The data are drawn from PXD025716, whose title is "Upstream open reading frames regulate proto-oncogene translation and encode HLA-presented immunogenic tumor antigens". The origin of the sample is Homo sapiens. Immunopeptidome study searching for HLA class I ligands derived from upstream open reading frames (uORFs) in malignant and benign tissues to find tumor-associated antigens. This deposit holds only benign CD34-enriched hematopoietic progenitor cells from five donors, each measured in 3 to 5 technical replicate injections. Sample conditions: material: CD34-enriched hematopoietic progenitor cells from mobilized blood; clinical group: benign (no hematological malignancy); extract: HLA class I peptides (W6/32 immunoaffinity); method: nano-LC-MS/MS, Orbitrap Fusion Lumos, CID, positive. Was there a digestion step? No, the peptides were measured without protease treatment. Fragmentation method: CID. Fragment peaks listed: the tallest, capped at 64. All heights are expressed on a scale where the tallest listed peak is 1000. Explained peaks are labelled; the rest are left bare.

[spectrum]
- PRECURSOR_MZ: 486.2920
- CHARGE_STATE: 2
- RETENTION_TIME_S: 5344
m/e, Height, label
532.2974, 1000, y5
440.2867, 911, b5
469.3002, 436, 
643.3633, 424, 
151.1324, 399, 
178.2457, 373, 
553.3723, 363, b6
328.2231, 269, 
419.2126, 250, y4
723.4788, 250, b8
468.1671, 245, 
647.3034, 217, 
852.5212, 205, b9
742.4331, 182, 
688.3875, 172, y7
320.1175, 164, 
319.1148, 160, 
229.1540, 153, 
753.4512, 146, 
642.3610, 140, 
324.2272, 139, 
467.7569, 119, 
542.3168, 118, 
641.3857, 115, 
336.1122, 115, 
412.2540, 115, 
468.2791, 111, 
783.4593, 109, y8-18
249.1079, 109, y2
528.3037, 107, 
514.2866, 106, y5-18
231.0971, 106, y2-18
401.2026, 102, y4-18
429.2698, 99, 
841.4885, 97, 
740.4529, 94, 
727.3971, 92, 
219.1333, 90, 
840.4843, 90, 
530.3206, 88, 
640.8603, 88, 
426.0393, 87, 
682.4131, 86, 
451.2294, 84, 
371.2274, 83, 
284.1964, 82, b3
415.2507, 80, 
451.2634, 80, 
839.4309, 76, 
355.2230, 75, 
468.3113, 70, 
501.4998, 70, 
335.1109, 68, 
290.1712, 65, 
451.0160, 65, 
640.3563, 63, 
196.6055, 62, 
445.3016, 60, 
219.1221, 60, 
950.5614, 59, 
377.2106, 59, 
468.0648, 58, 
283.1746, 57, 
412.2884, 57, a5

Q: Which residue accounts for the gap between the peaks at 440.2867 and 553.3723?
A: The gap equals 113.0856 and corresponds to leucine or isoleucine (L/I), which has a residue mass of 113.0841.

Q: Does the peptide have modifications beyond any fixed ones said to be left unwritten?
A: Nope.

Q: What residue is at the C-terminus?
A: The residue is threonine (T).

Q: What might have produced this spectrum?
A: GLLGVLGIET
How sure: very high, 99%